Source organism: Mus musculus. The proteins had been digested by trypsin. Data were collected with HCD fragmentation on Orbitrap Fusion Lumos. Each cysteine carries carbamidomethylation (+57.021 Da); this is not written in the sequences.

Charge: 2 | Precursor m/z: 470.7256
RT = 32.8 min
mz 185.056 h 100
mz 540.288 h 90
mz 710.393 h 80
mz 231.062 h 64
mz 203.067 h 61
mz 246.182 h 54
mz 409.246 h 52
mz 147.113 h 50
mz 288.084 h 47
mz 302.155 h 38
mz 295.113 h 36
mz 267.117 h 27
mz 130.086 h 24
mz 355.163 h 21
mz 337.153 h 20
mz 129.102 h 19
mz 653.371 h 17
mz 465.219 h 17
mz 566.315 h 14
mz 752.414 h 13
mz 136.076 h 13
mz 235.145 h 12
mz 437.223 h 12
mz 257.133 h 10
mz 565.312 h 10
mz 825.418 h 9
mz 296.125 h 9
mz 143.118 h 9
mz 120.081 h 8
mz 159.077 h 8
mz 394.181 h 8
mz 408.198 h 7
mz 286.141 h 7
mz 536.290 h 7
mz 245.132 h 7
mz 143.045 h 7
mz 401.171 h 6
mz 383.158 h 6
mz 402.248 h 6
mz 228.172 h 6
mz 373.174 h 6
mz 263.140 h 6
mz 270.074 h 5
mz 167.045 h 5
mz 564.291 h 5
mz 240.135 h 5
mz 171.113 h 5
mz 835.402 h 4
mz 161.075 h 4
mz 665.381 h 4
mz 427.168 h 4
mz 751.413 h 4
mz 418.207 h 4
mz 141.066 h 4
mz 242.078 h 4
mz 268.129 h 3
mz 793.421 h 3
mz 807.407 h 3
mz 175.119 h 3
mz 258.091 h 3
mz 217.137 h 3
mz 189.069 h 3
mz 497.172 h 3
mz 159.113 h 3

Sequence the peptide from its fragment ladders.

The precursor's neutral mass is 939.437 Da, given m/z 470.7256 and charge 2+.

y ions, from the C-terminus, starting at water plus a proton (19.018):
y1 147.113: +128.095 = K
y2 246.182: +99.069 = V
y3 409.246: +163.064 = Y
y4 540.288: +131.042 = M
y5 653.371: +113.083 = L/I
y6 710.393: +57.022 = G
y7 825.418: +115.025 = D
From the final y ion to the whole peptide (MH+): 115.03 = D

b ladder, starting at 1.007 for a proton, read from the N-terminus:
b2 231.062: +230.055 = a mass that would fit D + D
b3 288.084: +57.022 = G
b4 401.171: +113.087 = L/I

Answer: the peptide is DDGLMYVK, with calculated mass 939.437 Da. These steps cannot tell L from I.

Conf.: 0.99
Peak labels:
y1-18: 129.102
y1-17: 130.086
immonium Y: 136.076
internal GL-28: 143.118
y1: 147.113
internal GL: 171.113
a2: 203.067
internal LM-28: 217.137
y2-18: 228.172
b2: 231.062
internal YV-28: 235.145
internal LM: 245.132
y2: 246.182
internal YV: 263.140
internal MY-28: 267.117
b3-18: 270.074
internal DGL: 286.141
b3: 288.084
internal MY: 295.113
internal GLM: 302.155
a4: 373.174
b4-18: 383.158
internal MYV: 394.181
b4: 401.171
internal LMY: 408.198
y3: 409.246
internal GLMY: 465.219
y4: 540.288
y5: 653.371
y6: 710.393
y7-18: 807.407
y7: 825.418